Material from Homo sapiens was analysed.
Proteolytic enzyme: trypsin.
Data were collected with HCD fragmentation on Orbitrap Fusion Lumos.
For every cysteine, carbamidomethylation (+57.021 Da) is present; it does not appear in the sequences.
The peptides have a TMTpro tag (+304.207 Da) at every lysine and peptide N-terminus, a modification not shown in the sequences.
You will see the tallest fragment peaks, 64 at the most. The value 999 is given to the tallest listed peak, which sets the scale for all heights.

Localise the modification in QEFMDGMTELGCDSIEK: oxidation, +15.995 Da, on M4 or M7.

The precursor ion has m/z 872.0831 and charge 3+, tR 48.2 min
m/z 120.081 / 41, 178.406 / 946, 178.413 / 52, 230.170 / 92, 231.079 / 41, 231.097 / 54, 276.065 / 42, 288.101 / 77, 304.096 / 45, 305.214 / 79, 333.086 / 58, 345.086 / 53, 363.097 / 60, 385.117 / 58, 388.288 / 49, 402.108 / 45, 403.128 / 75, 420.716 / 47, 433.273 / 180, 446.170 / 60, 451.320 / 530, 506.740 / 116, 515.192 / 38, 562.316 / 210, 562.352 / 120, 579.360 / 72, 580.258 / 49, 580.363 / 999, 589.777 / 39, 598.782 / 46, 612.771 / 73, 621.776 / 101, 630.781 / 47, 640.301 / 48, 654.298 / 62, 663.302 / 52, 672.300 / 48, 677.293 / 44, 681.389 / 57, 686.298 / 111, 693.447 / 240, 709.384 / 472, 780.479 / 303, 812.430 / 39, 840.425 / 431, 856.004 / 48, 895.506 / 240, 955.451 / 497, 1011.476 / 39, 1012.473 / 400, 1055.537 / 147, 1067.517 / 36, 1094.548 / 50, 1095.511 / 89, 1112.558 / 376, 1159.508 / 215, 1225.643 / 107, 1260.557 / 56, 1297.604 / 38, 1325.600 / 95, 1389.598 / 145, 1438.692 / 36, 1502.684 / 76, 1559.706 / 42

The modified residue is M7: QEFMDGM[Oxidation]TELGCDSIEK. The ion evidence from b4 at 840.425, b5 at 955.451 and b6 at 1012.473 matches a modified M7 and not a modification on M4.

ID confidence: secure, 99%
Labelled peaks: 120.081 is Imm-F | 231.097 is internal TE | 276.065 is internal CD | 304.096 is internal MDG | 305.214 is whole tag | 333.086 is internal GCD | 345.086 is internal CDS-H2O | 363.097 is internal CDS | 433.273 is b1 | 446.170 is internal LGCD | 451.320 is y1 | 562.316 is b2 | 562.352 is y2-H2O | 580.363 is y2 | 681.389 is a3 | 693.447 is y3 | 709.384 is b3 | 780.479 is y4 | 812.430 is a4 | 840.425 is b4 | 895.506 is y5 | 955.451 is b5 | 1012.473 is b6 | 1055.537 is y6 | 1094.548 is y7-H2O | 1095.511 is b7-CH4SO | 1112.558 is y7 | 1159.508 is b7 | 1225.643 is y8 | 1260.557 is b8 | 1325.600 is b9-CH4SO | 1389.598 is b9 | 1438.692 is b10-CH4SO | 1502.684 is b10 | 1559.706 is b11